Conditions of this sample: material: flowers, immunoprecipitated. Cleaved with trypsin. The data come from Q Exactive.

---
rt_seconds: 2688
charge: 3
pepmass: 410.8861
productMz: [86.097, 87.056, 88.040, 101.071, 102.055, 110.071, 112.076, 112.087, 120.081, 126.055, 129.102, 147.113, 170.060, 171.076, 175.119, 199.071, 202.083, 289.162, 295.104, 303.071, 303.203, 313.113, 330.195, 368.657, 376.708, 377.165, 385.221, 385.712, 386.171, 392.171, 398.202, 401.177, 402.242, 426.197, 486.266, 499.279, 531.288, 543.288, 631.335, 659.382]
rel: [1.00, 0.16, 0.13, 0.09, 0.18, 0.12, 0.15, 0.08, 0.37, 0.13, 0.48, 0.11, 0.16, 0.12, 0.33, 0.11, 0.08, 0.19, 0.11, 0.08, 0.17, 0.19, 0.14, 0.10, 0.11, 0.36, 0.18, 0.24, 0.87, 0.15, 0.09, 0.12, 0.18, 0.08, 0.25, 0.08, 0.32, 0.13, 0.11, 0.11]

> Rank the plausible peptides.
ESNLQKELNR [0.99]

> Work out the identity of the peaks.
m/z 86.097: Imm-L/I
m/z 87.056: Imm-N
m/z 101.071: Imm-Q
m/z 102.055: a1
m/z 112.087: Imm-R-NH3
m/z 175.119: y1
m/z 199.071: b2-H2O
m/z 202.083: int(SN)
m/z 289.162: y2
m/z 313.113: b3-H2O
m/z 330.195: y5²⁺
m/z 385.221: y3-NH3
m/z 385.712: y6-NH3²⁺
m/z 402.242: y3
m/z 426.197: b4-H2O
m/z 499.279: y8-NH3²⁺
m/z 531.288: y4
m/z 659.382: y5

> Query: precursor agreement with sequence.
Against the calculated m/z of 410.8861, the error is 0.0 ppm.

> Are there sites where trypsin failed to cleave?
missed=1; after K6.

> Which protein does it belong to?
Translocon Sec61/SecY plug domain-containing protein (AN1_LOCUS2975, A0A654EF34), residues 407 to 416; the same sequence is also encoded elsewhere (other genes: 5).

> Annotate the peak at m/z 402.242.
mz=402.242; ion=y3; description=the last 3 residues (LNR), charge 1+